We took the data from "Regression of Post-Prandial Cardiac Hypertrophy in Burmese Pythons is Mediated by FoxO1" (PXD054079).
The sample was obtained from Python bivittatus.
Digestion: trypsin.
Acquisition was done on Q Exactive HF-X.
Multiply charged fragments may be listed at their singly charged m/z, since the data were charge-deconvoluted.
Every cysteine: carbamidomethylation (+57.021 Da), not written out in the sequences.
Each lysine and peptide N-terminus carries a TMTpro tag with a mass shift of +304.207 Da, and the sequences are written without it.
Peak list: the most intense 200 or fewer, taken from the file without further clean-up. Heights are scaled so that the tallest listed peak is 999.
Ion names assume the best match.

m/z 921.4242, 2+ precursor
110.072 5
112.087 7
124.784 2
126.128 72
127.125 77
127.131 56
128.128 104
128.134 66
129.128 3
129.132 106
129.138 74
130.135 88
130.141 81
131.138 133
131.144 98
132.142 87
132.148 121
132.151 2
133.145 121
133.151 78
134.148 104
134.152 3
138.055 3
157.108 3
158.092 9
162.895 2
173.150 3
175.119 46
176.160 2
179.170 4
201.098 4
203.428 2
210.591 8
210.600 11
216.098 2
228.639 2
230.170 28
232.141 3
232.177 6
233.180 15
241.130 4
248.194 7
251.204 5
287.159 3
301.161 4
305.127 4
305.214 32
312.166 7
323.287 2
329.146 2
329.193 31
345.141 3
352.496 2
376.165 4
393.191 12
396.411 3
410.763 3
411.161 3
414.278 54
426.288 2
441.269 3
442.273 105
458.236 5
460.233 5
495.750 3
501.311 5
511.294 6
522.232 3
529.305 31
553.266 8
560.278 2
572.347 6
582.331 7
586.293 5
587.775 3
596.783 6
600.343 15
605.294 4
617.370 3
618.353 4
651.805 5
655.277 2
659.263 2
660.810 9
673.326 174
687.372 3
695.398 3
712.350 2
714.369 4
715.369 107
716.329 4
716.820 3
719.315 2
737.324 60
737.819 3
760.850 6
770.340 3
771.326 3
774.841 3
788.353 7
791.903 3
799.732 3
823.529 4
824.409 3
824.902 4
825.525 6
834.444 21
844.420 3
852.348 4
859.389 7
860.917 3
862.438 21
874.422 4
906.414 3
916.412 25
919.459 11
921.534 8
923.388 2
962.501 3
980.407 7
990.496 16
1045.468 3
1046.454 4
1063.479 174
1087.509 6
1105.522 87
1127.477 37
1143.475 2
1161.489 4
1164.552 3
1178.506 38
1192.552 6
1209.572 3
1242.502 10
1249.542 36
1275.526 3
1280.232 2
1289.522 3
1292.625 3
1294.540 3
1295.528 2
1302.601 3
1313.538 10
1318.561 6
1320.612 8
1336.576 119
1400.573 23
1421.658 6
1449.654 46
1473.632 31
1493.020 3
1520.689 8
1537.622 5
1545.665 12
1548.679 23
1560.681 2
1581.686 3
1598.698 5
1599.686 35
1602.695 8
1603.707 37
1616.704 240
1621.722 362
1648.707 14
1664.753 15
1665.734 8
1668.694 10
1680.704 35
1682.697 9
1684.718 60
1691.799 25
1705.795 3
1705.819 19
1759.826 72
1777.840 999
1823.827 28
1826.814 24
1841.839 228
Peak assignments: {"110.072": "immonium H", "112.087": "immonium R-NH3", "126.128": "reporter", "127.125": "reporter", "127.131": "reporter", "128.128": "reporter", "128.134": "reporter", "129.128": "reporter", "129.132": "reporter", "129.138": "reporter", "130.135": "reporter", "130.141": "reporter", "131.138": "reporter", "131.144": "reporter", "132.142": "reporter", "132.148": "reporter", "132.151": "reporter", "133.145": "reporter", "133.151": "reporter", "134.148": "reporter", "134.152": "reporter", "157.108": "y1-H2O", "158.092": "y1-NH3", "175.119": "y1", "305.127": "y2-NH3", "305.214": "cleaved tag", "329.193": "y3-CH4SO", "376.165": "y3-NH3", "393.191": "y3", "414.278": "a1", "442.273": "b1", "458.236": "y4-CH4SO", "495.750": "b7^2", "501.311": "a2", "511.294": "b2-H2O", "522.232": "y4", "529.305": "b2", "553.266": "b8^2", "572.347": "a3", "582.331": "b3-H2O", "586.293": "y5-CH4SO", "587.775": "b9-H2O^2", "596.783": "b9^2", "600.343": "b3", "651.805": "b10-H2O^2", "660.810": "b10^2", "673.326": "y6-CH4SO", "687.372": "a4", "715.369": "b4", "716.329": "b11-H2O^2", "716.820": "b11-NH3^2", "719.315": "y6-H2O", "737.324": "y6", "760.850": "b12^2", "788.353": "y7-CH4SO", "834.444": "a5", "844.420": "b5-H2O", "852.348": "y7", "859.389": "y8-CH4SO", "862.438": "b5", "916.412": "y9-CH4SO", "919.459": "b6", "923.388": "y8", "962.501": "a7", "980.407": "y9", "990.496": "b7", "1063.479": "y10-CH4SO", "1087.509": "b8-H2O", "1105.522": "b8", "1127.477": "y10", "1164.552": "a9", "1178.506": "y11-CH4SO", "1192.552": "b9", "1242.502": "y11", "1249.542": "y12-CH4SO", "1292.625": "a10", "1302.601": "b10-H2O", "1313.538": "y12", "1320.612": "b10", "1336.576": "y13-CH4SO", "1400.573": "y13", "1421.658": "a11", "1449.654": "b11", "1520.689": "b12", "1841.839": "precursor"}
Proposed sequence: HSADFGADSQEAM(+15.99)R
Confidence: very high
Molecular formula: C69[13C]7H117N21[15N]2O28S
Precursor error: +0.2 ppm
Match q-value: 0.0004
From protein: Myoglobin (MB, A0A9F2N9H4)
Neutral mass: 1840.834 Da
Order not shown by the fragments: none